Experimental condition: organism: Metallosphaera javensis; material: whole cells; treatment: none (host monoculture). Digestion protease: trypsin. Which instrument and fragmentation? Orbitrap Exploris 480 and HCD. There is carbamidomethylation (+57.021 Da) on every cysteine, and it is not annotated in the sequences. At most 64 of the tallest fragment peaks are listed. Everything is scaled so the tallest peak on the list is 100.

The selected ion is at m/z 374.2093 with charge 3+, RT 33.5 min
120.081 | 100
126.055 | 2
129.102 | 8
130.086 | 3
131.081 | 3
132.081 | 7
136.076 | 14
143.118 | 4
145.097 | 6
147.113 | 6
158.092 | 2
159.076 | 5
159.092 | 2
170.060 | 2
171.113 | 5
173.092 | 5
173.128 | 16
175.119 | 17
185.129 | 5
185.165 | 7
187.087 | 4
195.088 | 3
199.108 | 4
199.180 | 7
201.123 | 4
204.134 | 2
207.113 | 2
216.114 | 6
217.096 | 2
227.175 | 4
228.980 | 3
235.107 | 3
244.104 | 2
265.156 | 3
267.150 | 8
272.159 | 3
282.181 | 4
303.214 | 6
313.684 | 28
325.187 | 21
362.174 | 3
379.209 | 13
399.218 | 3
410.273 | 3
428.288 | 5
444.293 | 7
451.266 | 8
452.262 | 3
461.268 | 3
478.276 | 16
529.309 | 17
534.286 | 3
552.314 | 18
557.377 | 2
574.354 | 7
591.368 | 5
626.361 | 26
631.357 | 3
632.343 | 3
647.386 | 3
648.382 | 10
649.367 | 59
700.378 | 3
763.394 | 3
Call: FFSLPPEKR (highly likely, 95%)
Mods: none
Chemical formula: C54H81N13O13
Theoretical neutral mass: 1119.6077 Da
Precursor mass error: -1.4 ppm
Cleavages seen: 5 of 8
Measured neutral mass: 1119.606 Da
Matched peaks: 175.119 is y1 | 303.214 is y2 | 529.309 is y4 | 265.156 is y4(2+) | 626.361 is y5 | 313.684 is y5(2+) | 325.187 is y8(3+) | 158.092 is y1-17 | 267.150 is a2 | 120.081 is imm(F)